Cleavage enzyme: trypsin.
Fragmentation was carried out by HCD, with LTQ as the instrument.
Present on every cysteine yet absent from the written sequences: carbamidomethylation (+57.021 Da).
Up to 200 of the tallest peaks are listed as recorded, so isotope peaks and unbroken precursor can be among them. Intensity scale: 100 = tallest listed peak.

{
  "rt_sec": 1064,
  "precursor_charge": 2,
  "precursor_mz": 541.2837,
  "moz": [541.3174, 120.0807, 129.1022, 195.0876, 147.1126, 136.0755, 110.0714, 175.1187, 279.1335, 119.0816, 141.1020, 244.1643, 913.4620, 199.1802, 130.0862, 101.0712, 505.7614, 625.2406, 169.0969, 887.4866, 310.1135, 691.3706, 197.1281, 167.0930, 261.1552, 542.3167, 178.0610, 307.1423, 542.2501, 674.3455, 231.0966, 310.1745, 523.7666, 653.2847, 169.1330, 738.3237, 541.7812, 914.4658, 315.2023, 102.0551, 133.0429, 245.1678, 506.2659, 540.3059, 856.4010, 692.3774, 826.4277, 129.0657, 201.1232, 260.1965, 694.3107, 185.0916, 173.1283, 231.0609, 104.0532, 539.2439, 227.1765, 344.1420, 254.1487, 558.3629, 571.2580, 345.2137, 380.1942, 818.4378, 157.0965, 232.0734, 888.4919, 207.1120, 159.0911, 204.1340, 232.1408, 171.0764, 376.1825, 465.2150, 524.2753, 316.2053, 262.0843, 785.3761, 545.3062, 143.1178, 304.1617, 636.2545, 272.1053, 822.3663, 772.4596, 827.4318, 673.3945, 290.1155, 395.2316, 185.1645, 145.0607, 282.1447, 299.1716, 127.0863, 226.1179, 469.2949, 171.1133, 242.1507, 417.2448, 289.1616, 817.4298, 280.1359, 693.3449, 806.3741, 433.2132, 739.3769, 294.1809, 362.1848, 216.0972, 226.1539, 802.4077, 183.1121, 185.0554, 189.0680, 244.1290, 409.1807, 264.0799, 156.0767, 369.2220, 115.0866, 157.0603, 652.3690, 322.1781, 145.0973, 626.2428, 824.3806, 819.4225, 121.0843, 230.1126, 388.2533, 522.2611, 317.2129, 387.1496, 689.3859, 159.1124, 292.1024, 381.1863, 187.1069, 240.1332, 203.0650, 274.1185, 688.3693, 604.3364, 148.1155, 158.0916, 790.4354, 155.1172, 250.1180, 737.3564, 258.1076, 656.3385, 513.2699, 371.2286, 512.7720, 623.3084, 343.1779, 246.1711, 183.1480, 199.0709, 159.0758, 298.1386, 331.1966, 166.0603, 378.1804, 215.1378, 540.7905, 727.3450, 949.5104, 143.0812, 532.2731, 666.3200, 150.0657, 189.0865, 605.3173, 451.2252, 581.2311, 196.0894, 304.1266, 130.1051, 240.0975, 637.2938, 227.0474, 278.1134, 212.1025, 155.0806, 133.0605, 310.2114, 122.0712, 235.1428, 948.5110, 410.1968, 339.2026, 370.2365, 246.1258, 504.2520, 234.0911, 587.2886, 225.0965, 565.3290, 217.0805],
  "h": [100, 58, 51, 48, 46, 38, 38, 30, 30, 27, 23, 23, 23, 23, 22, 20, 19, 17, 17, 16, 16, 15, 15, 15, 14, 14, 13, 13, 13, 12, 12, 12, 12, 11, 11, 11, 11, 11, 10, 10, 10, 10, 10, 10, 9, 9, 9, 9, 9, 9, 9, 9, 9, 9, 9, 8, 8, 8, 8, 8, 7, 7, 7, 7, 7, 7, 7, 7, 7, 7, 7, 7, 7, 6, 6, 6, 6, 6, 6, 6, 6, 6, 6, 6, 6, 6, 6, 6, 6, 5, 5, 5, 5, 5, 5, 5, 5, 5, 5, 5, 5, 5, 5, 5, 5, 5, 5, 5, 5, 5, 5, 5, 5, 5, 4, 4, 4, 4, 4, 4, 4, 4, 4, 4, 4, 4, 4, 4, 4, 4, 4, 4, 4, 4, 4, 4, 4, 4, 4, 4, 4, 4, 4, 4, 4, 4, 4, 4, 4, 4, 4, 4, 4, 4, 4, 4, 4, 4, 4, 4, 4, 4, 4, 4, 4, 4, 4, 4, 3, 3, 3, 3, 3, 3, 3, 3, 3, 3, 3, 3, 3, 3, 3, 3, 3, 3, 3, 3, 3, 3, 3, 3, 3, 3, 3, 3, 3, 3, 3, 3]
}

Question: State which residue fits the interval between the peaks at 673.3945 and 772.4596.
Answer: The step is 99.0651; valine (V) has residue mass 99.0684 and matches it.

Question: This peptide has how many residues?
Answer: Peptide length = 10 residues.

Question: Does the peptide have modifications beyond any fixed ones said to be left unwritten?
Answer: No modification to report.

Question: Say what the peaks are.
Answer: 147.1126 y1, 260.1965 y2, 388.2533 y3, 558.3629 y5, 673.3945 y6, 772.4596 y7, 887.4866 y8, 512.7720 y9 2+, 195.0876 b2, 310.1135 b3, 409.1807 b4, 581.2311 b6, 694.3107 b7, 822.3663 b8, 129.1022 y1-H2O, 130.0862 y1-NH3, 371.2286 y3-NH3, 504.2520 y9-NH3 2+, 292.1024 b3-H2O, 167.0930 a2, 381.1863 a4, 666.3200 a7, 532.2731 prec-H2O 2+, 299.1716 internal GIQ, 387.1496 internal DVDG, 101.0712 imm Q, 110.0714 imm H, 130.1051 y1-H2O iso1, 148.1155 y1 iso1, 196.0894 b2 iso1, 513.2699 y9 2+ iso1, 888.4919 y8 iso1

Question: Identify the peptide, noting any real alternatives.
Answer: GHDVDGIQIK
Posterior probability: 0.99
Runners-up: none in contention